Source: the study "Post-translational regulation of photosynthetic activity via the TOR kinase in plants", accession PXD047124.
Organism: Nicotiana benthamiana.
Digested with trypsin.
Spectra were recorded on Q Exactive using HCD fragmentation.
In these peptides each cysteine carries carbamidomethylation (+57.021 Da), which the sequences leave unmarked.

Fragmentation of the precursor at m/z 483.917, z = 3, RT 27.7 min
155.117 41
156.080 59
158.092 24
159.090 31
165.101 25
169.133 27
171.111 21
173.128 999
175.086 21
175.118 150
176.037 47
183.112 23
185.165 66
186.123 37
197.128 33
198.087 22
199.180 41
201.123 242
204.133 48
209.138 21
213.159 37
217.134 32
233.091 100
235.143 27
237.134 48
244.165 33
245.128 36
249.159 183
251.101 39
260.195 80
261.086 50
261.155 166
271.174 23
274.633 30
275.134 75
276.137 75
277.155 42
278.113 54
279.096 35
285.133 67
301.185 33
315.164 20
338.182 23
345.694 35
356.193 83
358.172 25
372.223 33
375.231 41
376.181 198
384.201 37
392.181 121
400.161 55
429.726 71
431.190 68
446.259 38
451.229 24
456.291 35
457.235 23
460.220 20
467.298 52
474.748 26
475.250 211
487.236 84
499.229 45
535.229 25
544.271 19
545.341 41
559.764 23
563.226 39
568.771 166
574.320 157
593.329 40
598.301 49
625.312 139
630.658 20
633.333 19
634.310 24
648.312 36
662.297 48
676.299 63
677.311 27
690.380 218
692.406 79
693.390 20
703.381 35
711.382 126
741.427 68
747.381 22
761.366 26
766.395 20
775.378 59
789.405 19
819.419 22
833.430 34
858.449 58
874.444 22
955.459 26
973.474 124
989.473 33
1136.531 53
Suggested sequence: TVLYDFHVVN(deam)GGK (confidence 99%)
PTMs: deamidation on N10
Elemental formula: C67H100N16O20
Bonds covered: 10 of 12
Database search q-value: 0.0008
What each peak is: 173.13 a2, 201.12 b2, 475.25 y5, 376.18 y4, 249.16 internal-LY-CO, 261.16 y3, 568.77 y10++, 574.32 y6, 625.31 y11++, 711.38 y7, 973.47 y9, 392.18 internal-LYD, 487.24 y9++, 356.19 y7++, 429.73 y8++, 285.13 internal-FH, 185.17 internal-VL-CO, 858.45 y8, 400.16 internal-DFH, 1136.53 y10, 204.13 y2, 237.13 internal-HV, 499.23 internal-DFHV, 277.16 internal-LY, 563.23 internal-YDFH, 251.10 internal-YD-CO, 186.12 y2-H2O, 213.16 internal-VL, 384.20 internal-FHV, 279.10 internal-YD, 955.46 y9-H2O, 358.17 y4-H2O, 451.23 internal-HVVN(deam), 559.76 y10-H2O++, 183.11 b2-H2O, 209.14 internal-HV-CO